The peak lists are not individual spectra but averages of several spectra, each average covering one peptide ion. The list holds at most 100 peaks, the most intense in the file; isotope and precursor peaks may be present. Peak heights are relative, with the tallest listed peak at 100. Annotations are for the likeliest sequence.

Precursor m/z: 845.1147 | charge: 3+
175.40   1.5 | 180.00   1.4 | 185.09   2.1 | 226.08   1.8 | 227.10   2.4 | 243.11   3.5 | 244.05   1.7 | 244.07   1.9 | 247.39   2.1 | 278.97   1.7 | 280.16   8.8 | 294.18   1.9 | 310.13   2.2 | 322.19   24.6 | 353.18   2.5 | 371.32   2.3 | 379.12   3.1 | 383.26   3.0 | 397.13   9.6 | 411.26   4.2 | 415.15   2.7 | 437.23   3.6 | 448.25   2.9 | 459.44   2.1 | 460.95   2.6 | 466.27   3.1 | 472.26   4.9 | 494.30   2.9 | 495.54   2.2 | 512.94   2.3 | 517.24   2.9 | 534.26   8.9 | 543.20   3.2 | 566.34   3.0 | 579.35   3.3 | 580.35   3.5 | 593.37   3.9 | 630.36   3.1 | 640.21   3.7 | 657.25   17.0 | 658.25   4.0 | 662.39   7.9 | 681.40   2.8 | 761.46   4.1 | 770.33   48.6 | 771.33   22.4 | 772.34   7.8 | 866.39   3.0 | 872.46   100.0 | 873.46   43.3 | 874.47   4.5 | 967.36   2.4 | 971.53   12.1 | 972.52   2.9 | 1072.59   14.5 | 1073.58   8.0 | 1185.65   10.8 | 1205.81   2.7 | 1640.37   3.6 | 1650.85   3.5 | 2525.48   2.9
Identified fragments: 322.19 y2 +FR, 534.26 y4 +PD, 872.46 y7 +PLQ, 971.53 y8 +V, 1072.59 y9 +T, 1185.65 y10 +L, 415.15 b4, 543.20 b5 +Q, 657.25 b6 +N, 770.33 b7 +L, 517.24 y4-NH3, 397.13 b4-H2O, 640.21 b6-NH3, 866.39 b8-NH3, 185.09 internal-PS, 243.11 internal-QN, 353.18 internal-PAPS, 411.26 internal-PSLL, 466.27 internal-PAPSL, 579.35 internal-PAPSLL, 658.25 b6 M+1, 771.33 b7 M+1, 772.34 b7 M+2, 873.46 y7 M+1, 874.47 y7 M+2, 972.52 y8 M+1, 1073.58 y9 M+1
Putative peptide: Q(pyro)DSTQNLIPAPSLLTVPLQPDFR
Conf.: 90%
Modifications: cyclisation to pyroglutamate on Q1
Chemical formula: C114H181N29O36
Share of listed intensity explained: 78%
Bond coverage: 10 of 22
Protein match: Neutrophil gelatinase-associated lipocalin (Lcn2, P11672)
Protein's organism: Mus musculus

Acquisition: Source species: Mus musculus. The data were collected using HCD fragmentation.